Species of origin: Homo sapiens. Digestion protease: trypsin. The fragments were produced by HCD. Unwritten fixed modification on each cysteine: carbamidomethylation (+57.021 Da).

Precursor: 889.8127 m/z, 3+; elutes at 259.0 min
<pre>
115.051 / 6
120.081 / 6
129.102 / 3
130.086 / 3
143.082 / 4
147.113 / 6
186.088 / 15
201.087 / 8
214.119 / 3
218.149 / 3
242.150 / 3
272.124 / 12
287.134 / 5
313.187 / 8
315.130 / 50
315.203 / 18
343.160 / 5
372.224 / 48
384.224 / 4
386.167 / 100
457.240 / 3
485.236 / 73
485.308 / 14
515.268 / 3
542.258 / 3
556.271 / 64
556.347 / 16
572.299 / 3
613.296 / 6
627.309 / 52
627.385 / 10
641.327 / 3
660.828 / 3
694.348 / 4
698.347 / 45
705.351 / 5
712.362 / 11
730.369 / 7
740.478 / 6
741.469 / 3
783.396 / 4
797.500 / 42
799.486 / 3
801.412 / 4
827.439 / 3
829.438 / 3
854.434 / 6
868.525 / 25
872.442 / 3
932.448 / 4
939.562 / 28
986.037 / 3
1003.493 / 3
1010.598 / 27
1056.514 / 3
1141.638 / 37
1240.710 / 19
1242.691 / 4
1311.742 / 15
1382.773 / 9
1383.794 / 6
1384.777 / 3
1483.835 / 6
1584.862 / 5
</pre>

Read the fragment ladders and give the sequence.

Precursor m/z 889.8127, charge 3+, neutral mass 2666.416 Da.

Here is the y series, read from the C-terminus and starting from water plus a proton (19.018):
y1 147.113: +128.095 = K
y2 218.149: +71.036 = A
y3 315.203: +97.054 = P
y4 372.224: +57.021 = G
y5 485.308: +113.084 = L/I
y6 556.347: +71.039 = A
y7 627.385: +71.038 = A
y ion 868.525: +241.140 = perhaps L/I + Q (order unknown)
y ion 939.562: +71.037 = A
y ion 1010.598: +71.036 = A
y ion 1141.638: +131.040 = M
y ion 1240.710: +99.072 = V
y ion 1311.742: +71.032 = A
y ion 1382.773: +71.031 = A
y ion 1483.835: +101.062 = T
MH+ exceeds the last y ion by 1183.59, corresponding to residues not identified by this step

b ions in order from the N-terminus, measured from a proton (1.007):
b ion 115.051: +114.044 = maybe N, or G + G
b ion 186.088: +71.037 = A
b ion 315.130: +129.042 = E
b ion 386.167: +71.037 = A
b ion 485.236: +99.069 = V
b ion 556.271: +71.035 = A
b ion 627.309: +71.038 = A
b ion 698.347: +71.038 = A
b ion 854.434: +156.087 = perhaps R, or G + V (order unknown)

From b 854.434, y 1483.835 and the neutral mass: 330.16 = residues not identified by this step

Combined: (114.044 Da)AEAVAAA(156.087 Da)(330.16 Da)TAAVMAA(241.140 Da)AALGPAK. These steps give only the mass of each gap. Read L as L or I.

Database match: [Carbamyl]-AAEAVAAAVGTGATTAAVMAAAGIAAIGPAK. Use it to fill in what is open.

Gap 114.044 -> [Carbamyl]-A (114.043)
Gap 156.087 -> VG (156.090)
Gap 330.16 -> TGAT (330.154)
Gap 241.140 -> AGI (241.143)
Whole peptide: calculated 2666.406 Da, measured 2666.416.

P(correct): 99%
What each peak is:
b4 386.167
b5 485.236
b6 556.271
b7 627.309
b3 315.130
y4 372.224
b8 698.347
y13 1141.638
y11 939.562
y12 1010.598
y10 868.525
y14 1240.710
y3 315.203
y6 556.347
y15 1311.742
b2 186.088
y5 485.308
int. AEA 272.124
y7 627.385
y16 1382.773
int. AE 201.087
int. AVAA 313.187
b10 854.434
b1 115.051
y1 147.113
y17 1483.835
a3 287.134
y18 1584.862
int. AA 143.082
y1-18 129.102
a5 457.240
y2 218.149
int. AAA 214.119
int. AVA 242.150
y1-17 130.086